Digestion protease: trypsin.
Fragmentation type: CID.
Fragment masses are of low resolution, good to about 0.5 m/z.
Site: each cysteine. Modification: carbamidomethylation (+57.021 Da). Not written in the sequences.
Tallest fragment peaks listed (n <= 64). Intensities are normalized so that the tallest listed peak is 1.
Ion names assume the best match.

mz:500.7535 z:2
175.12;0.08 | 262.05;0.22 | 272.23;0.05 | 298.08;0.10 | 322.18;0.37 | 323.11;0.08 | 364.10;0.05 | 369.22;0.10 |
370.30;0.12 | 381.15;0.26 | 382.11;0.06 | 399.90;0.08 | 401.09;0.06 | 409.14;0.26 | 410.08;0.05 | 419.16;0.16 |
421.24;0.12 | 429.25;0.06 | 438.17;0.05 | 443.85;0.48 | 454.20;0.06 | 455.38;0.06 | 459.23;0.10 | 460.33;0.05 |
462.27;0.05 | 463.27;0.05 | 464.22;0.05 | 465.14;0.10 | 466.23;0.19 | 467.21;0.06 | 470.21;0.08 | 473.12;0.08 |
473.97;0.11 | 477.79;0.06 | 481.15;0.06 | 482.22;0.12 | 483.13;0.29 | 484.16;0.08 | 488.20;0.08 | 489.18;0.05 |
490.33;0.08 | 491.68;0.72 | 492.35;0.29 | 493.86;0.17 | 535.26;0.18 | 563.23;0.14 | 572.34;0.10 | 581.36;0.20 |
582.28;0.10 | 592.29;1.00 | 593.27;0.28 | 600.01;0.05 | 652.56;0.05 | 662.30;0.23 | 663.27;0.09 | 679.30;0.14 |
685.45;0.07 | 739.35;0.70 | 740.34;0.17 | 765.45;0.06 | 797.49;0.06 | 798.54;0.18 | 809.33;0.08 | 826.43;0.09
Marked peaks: {"175.12": "y1 +R", "322.18": "y2 +F", "421.24": "y3 +V", "535.26": "y4 +N", "592.29": "y5 +G", "739.35": "y6 +F", "370.30": "y6^2", "443.85": "y7^2 +F", "262.05": "b3 +GGF", "409.14": "b4 +F", "466.23": "b5 +G", "679.30": "b7 +NV", "826.43": "b8 +F", "563.23": "b6-17", "662.30": "b7-17", "809.33": "b8-17", "381.15": "a4", "438.17": "a5", "491.68": "precursor-18^2", "410.08": "b4 iso1", "467.21": "b5 iso1", "593.27": "y5 iso1", "663.27": "b7-17 iso1", "740.34": "y6 iso1"}
Rank 1: GGFFGNVFR, 0.99
Elemental formula: C48H65N13O11
Theoretical neutral mass: 999.4926 Da
Precursor mass error: -0.2 ppm
Share of listed intensity explained: 62%
Precursor neutral mass: 999.492 Da